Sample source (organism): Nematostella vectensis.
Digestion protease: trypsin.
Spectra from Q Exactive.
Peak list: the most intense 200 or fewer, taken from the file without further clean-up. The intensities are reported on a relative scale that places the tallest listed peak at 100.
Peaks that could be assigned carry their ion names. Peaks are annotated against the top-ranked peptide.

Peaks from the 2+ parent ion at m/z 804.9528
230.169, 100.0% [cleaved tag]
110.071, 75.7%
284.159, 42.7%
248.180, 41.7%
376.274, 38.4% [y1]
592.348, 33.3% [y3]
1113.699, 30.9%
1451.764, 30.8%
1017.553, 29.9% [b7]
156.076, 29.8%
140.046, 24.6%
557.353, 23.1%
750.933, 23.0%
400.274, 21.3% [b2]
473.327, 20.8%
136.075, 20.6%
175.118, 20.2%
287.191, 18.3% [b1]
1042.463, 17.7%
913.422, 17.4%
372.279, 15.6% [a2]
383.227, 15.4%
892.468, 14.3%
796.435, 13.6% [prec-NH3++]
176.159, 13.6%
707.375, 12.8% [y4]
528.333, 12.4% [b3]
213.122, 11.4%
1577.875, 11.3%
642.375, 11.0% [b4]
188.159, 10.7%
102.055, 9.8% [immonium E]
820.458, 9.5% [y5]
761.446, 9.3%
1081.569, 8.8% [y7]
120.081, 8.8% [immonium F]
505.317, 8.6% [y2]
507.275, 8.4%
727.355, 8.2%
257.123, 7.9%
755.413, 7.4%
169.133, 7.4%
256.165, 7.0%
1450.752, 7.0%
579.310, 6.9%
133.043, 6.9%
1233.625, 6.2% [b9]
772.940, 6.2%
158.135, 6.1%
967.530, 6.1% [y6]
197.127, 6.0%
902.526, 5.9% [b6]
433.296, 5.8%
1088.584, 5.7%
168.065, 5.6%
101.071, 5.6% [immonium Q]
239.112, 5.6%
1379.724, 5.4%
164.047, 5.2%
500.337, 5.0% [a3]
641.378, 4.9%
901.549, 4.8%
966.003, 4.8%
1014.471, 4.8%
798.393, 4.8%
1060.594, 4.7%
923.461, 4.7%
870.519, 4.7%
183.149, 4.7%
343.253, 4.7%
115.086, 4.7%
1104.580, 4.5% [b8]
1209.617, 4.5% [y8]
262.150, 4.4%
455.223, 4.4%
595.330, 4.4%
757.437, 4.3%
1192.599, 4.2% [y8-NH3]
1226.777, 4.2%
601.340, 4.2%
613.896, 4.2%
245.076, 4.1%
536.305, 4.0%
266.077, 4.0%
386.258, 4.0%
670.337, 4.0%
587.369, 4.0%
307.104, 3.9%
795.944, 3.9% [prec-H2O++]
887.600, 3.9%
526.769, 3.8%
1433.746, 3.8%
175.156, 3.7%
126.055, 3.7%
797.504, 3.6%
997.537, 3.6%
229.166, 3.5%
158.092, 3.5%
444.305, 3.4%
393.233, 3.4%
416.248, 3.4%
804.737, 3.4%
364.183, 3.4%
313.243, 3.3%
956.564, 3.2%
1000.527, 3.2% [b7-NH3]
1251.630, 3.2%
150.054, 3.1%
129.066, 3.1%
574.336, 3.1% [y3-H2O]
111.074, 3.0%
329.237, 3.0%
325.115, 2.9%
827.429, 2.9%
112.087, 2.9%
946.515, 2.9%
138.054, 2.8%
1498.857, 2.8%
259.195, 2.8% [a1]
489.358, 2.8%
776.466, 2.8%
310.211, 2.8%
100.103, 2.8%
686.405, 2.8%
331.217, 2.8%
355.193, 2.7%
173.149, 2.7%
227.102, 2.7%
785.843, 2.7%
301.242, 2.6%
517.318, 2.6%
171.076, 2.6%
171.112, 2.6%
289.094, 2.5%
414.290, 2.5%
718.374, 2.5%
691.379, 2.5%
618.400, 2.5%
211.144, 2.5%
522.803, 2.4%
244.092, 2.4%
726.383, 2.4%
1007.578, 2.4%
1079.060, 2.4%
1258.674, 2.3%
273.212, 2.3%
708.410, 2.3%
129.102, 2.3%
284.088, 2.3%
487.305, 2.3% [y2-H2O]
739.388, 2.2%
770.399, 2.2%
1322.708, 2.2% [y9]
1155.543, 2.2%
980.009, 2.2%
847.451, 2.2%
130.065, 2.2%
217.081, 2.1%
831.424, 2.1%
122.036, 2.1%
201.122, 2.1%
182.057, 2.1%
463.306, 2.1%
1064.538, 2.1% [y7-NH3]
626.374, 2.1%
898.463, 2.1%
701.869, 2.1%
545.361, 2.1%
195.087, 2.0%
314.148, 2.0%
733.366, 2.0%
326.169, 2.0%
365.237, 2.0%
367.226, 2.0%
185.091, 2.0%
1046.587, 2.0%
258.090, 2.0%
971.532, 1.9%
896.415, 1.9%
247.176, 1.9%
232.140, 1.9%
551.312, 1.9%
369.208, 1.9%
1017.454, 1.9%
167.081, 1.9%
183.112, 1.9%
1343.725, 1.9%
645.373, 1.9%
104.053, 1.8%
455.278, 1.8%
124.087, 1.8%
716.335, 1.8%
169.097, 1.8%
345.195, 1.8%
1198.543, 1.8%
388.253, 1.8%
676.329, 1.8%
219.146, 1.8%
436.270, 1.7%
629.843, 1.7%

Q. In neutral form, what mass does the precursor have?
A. 1607.891 Da, i.e. (m/z − 1.00728) × 2.

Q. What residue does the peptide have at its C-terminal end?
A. K, lysine.

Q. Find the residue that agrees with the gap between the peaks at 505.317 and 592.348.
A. Peak-to-peak difference 87.031; matches serine (S), residue mass 87.032.

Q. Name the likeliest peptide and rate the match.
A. (+229.16)-GIQNFLDSEK(+229.16)
Est. probability: 0.99
Other contenders: -

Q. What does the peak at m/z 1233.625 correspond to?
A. m/z: 1233.625 | Ion: b9 | Description: the first 9 residues (GIQNFLDSE), charge 1+

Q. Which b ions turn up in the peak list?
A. b1, b2, b3, b4, b6, b7, b8 and b9.

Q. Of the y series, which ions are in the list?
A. y1, y2, y3, y4, y5, y6, y7, y8 and y9.

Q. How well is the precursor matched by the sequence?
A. Taking 804.9535 as the calculated m/z, the error equals -0.9 ppm.